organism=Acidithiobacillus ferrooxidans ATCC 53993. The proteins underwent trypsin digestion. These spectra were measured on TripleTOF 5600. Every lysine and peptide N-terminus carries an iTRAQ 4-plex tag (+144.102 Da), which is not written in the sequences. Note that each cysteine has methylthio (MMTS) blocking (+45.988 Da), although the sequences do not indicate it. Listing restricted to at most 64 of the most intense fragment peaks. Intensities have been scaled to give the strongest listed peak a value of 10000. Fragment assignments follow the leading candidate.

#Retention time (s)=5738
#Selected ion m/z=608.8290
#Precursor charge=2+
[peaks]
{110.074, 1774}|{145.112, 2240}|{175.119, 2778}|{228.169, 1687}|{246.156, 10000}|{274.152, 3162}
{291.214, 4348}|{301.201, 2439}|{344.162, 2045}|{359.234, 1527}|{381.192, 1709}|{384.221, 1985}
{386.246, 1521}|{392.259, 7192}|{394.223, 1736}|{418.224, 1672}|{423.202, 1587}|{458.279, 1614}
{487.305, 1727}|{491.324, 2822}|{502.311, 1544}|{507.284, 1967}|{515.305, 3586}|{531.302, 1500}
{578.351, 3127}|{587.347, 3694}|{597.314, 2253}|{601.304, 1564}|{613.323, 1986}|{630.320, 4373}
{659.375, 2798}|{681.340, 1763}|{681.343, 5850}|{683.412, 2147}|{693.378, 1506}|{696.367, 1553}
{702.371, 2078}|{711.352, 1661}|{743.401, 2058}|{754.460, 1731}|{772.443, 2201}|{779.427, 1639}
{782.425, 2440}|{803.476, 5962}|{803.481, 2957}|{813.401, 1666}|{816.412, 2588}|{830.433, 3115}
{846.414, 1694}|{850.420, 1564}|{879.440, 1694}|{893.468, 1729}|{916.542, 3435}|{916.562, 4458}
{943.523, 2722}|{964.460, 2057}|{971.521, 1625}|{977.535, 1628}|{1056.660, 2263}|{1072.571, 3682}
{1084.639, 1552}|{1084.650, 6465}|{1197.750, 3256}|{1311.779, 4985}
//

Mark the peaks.
175.119  y1
246.156  y2
587.347  y5
702.371  y6
830.433  y7
943.523  y8
274.152  b1
630.320  b4
743.401  b5
971.521  b7
344.162  y3-NH3
813.401  y7-NH3
487.305  a3

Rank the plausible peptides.
ELQDLLDAR, firm

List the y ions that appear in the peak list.
y1, y2, y5, y6, y7 and y8.